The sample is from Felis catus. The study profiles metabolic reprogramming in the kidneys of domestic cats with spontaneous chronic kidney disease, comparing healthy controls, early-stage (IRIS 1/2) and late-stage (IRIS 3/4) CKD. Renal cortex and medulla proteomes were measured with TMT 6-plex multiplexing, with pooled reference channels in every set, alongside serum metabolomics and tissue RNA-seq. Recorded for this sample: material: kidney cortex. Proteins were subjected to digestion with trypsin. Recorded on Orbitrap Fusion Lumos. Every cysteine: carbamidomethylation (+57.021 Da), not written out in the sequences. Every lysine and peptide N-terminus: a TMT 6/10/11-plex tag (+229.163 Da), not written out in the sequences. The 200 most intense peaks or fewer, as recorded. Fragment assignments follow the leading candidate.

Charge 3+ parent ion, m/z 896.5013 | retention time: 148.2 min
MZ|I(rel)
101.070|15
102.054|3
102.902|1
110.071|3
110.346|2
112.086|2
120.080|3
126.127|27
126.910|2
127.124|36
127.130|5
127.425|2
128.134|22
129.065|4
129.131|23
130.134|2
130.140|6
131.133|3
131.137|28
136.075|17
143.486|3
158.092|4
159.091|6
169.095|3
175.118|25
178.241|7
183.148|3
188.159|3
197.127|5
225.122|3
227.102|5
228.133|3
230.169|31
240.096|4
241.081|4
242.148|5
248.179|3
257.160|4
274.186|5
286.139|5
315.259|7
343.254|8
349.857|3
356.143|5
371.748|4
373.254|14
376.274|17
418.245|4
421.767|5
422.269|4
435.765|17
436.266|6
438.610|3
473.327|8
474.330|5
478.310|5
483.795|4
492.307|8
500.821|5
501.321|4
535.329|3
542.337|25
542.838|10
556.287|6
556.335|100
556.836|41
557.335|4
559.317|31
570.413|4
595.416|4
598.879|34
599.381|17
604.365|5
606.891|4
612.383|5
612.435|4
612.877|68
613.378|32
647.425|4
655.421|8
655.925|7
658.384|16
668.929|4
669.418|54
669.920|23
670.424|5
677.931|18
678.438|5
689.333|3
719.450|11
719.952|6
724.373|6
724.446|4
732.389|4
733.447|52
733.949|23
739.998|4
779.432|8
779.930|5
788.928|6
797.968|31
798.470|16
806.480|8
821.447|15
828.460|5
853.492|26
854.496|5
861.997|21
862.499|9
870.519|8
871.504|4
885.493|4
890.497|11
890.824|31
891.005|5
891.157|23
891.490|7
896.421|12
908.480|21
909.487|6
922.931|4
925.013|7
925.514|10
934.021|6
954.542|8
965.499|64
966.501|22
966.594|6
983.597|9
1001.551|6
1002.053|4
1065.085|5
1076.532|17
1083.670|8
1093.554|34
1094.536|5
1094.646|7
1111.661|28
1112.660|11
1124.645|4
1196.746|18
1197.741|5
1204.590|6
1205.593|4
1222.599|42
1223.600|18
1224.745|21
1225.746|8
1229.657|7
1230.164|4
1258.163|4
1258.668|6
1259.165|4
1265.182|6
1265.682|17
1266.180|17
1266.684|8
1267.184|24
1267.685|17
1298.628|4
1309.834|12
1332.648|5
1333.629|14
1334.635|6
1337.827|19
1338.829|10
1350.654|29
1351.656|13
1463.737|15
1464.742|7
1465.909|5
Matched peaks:
101.070: immonium Q
102.054: immonium E
112.086: immonium R-NH3
126.127: reporter ion
127.124: reporter ion
127.130: reporter ion
128.134: reporter ion
129.131: reporter ion
130.134: reporter ion
130.140: reporter ion
131.133: reporter ion
131.137: reporter ion
136.075: immonium Y
158.092: y1-NH3
175.118: y1
230.169: intact tag
242.148: LQ internal
257.160: y2-NH3
274.186: y2
286.139: VGE internal
315.259: a1
343.254: b1
373.254: y3
435.765: b5^2+
436.266: b5^2+ isotope
483.795: b6-NH3^2+
492.307: b6^2+
556.335: b7^2+
556.836: b7^2+ isotope
557.335: b7^2+ 2nd isotope
559.317: y5
595.416: b3-NH3
604.365: b8-NH3^2+
612.435: b3
612.877: b8^2+
613.378: b8^2+ isotope
658.384: y6
669.418: b9^2+
669.920: b9^2+ isotope
670.424: b9^2+ 2nd isotope
724.446: b4-NH3
733.447: b10^2+
733.949: b10^2+ isotope
797.968: b11^2+
798.470: b11^2+ isotope
821.447: y7
853.492: b5-NH3
854.496: b5-NH3 isotope
861.997: b12^2+
862.499: b12^2+ isotope
870.519: b5
890.824: p-NH3^3+
891.157: p-NH3^3+ isotope
891.490: p-NH3^3+ 2nd isotope
908.480: y8
909.487: y8 isotope
925.013: b14-H2O^2+
925.514: b14-NH3^2+
934.021: b14^2+
965.499: y9
966.501: y9 isotope
983.597: b6
1065.085: b16^2+
1076.532: y10-NH3
1083.670: a7
1093.554: y10
1111.661: b7
1112.660: b7 isotope
1196.746: a8
1197.741: a8 isotope
1204.590: y11-H2O
1205.593: y11-H2O isotope
1222.599: y11
1223.600: y11 isotope
1224.745: b8
1225.746: b8 isotope
1309.834: a9
1332.648: y12-H2O
1333.629: y12-NH3
1334.635: y12-NH3 isotope
1337.827: b9
1338.829: b9 isotope
1350.654: y12
1351.656: y12 isotope
1463.737: y13
1464.742: y13 isotope
Leading candidate: LLREELQLLQEQGSYVGEVVR (confident, 99%)
Monoisotopic mass: 2686.4857 Da
Backbone bonds with an ion: 17 of 20
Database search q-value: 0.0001
Neutral mass: 2686.482 Da
Order not shown by the fragments: L2-R3, G17-E18